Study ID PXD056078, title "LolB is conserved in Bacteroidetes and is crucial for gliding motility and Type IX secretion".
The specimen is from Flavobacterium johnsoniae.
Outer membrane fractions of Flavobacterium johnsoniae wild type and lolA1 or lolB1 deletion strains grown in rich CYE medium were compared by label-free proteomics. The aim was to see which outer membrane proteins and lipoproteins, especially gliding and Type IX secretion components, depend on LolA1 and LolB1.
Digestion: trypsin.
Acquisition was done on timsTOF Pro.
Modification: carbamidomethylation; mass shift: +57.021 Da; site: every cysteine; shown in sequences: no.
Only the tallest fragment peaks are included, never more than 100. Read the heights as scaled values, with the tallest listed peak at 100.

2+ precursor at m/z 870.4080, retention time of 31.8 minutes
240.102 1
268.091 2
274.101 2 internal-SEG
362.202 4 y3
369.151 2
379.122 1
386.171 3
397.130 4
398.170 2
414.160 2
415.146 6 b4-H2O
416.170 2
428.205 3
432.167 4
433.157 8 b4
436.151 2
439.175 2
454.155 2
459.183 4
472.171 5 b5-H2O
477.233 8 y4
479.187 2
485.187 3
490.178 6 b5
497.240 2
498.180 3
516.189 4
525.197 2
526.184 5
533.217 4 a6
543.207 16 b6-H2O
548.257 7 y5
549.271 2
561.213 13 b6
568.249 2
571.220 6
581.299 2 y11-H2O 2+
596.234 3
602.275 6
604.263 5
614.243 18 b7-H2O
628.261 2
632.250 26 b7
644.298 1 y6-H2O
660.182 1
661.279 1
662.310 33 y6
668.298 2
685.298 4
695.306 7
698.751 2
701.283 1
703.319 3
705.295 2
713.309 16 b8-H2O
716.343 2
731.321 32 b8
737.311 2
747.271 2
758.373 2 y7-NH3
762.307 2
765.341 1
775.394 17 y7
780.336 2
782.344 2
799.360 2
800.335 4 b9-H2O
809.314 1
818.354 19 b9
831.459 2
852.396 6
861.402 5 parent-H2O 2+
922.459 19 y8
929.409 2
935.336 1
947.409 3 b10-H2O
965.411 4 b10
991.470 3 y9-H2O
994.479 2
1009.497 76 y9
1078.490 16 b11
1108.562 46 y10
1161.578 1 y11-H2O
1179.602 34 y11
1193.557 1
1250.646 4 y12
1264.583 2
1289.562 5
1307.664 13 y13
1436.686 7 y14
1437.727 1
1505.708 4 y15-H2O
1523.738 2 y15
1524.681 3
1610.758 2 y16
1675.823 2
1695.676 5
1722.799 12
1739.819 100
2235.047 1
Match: ESSEGAAVSFINADNTK (99%)
Modifications: none; Elemental formula: C72H114N20O30; Monoisotopic mass: 1738.8010 Da; Mass error: +0.3 ppm; Order not fixed by the main ion series: N15-K17